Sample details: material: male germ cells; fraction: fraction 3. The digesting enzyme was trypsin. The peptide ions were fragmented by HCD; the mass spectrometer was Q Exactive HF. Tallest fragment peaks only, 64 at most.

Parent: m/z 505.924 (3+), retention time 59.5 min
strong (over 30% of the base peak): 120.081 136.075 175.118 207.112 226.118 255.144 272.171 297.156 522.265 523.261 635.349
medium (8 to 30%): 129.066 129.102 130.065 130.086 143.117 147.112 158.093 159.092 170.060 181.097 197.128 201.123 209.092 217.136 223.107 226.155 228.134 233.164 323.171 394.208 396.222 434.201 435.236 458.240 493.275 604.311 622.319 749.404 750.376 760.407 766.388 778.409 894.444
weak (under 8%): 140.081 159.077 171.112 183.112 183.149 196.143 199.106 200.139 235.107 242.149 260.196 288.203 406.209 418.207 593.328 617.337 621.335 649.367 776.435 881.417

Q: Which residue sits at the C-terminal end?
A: Arginine [R].

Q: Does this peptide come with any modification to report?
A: No modification to report.

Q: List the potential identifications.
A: EPPQAVQMLSYPR - 0.99

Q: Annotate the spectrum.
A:
136.08	immonium Y
143.12	int AV-CO
158.09	y_1-NH3
171.11	int AV
175.12	y_1
183.11	int LS-H2O
199.11	a_2
200.14	int VQ-CO
201.12	int LS
209.09	b_2-H2O
226.12	int PQ
228.13	int VQ
255.14	y_2-NH3
272.17	y_2
297.16	int PQA
323.17	int PPQ
394.21	int PPQA
396.22	int PQAV
418.21	y_3-NH3
434.20	b_4-H2O
435.24	y_3
493.28	int PPQAV
522.27	y_4
604.31	b_6-H2O
617.34	y_5-H2O
621.34	int PPQAVQ
622.32	b_6
635.35	y_5
750.38	b_7
766.39	y_6
881.42	b_8
894.44	y_7

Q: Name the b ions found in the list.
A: b6, b7 and b8.

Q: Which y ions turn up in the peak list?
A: y1, y2, y3, y4, y5, y6 and y7.